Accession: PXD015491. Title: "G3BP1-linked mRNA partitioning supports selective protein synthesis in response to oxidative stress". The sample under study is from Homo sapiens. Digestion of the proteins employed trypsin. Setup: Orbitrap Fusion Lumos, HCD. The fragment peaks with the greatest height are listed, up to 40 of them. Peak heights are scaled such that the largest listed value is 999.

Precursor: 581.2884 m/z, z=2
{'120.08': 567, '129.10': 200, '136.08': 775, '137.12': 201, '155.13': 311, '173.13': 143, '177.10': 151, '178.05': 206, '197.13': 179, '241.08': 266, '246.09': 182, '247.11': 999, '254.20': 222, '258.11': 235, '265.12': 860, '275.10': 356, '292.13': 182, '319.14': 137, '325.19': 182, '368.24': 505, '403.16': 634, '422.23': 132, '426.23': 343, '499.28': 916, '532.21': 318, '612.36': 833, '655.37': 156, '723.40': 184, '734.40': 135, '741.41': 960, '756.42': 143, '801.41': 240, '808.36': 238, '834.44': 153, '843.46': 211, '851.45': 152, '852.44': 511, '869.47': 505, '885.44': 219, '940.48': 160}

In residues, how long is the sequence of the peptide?
It contains 9 residues.

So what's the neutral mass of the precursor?
First m/z − 1.00728, then × 2: 1160.562 Da.

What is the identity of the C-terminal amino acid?
Residue: lysine (K).

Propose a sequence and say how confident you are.
EYQELMNVK(+8.01) [99%]

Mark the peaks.
155.13 [y1 +K(+8.01)]; 254.20 [y2 +V]; 368.24 [y3 +N]; 499.28 [y4 +M]; 612.36 [y5 +L]; 741.41 [y6 +E]; 869.47 [y7 +Q]; 137.12 [y1-H2O]; 723.40 [y6-H2O]; 851.45 [y7-H2O]; 852.44 [y7-NH3]; 426.23 [y7-H2O++]; 275.10 [b2-H2O]; 403.16 [b3-H2O]; 532.21 [b4-H2O]; 265.12 [a2]; 246.09 [int(MN)]; 258.11 [int(QE)]; 292.13 [int(YQ)]; 136.08 [imm. Y]

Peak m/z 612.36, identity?
The signal at m/z 612.36 is annotated y5: the last 5 residues (LMNVK), charge 1+.

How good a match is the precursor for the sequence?
The error is -0.4 ppm, given a calculated m/z of 581.2886.

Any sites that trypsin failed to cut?
No site was missed.